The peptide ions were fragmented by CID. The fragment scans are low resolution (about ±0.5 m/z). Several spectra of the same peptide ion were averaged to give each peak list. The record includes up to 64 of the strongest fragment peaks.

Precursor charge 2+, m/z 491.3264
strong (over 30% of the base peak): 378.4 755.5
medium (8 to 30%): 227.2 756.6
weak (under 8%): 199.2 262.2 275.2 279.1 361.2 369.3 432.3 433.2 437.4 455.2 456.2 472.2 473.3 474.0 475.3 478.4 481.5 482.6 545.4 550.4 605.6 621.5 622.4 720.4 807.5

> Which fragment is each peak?
a2 = 199.2 | b2 = 227.2 | y2 = 262.2 | y3 = 361.2 | y7++ = 378.4 | y4 = 432.3 | y4 isotope = 433.2 | y5 = 545.4 | b5 = 550.4 | b6 = 621.5 | b6 isotope = 622.4 | y7 = 755.5 | y7 isotope = 756.6

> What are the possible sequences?
LLPILAVSR (high)

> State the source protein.
Equilibrative nucleoside transporter 3 (Slc29a3, Q80WK7), residues 378 to 386.